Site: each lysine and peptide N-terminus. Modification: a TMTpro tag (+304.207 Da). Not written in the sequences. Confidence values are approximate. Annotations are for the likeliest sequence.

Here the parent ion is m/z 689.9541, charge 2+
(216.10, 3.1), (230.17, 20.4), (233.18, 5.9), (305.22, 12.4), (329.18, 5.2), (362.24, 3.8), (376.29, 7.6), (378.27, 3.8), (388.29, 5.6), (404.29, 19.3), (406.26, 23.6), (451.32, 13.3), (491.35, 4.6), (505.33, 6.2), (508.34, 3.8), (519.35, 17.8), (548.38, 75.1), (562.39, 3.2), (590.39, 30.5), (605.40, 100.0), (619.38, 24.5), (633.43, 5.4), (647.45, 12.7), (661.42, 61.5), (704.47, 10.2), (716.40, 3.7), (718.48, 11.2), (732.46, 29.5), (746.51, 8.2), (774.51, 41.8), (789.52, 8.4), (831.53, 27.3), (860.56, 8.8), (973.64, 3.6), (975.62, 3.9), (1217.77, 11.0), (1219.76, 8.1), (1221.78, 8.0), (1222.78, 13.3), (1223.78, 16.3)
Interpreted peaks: 451.32 [y1 +K]; 508.34 [y2 +G]; 605.40 [y3 +P]; 718.48 [y4 +L]; 789.52 [y5 +A]; 860.56 [y6 +A]; 973.64 [y7 +I]; 406.26 [b1 +T]; 519.35 [b2 +I]; 590.39 [b3 +A]; 661.42 [b4 +A]; 774.51 [b5 +L]; 378.27 [a1]; 491.35 [a2]; 562.39 [a3]; 633.43 [a4]; 746.51 [a5]; 305.22 [whole tag]
Top candidate: TIAALPGK (99%)
Protein's organism: Mus musculus; Measured neutral mass: 1377.894 Da

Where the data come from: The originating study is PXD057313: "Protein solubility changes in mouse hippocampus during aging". Taxonomy: Mus musculus. Hippocampal tissue fractions run on short gels, in-gel trypsin digestion, TMT18-plex labelling, pooled, basic pH RP fractionation, nano C18 90 min gradient LC-MS/MS on Orbitrap Exploris 480, data-dependent HCD. Recorded for this sample: run type: fraction series; material: hippocampus; fraction: 10. Proteins were subjected to digestion with trypsin. Peptides were fragmented with HCD and the spectra were recorded on Orbitrap Exploris 480.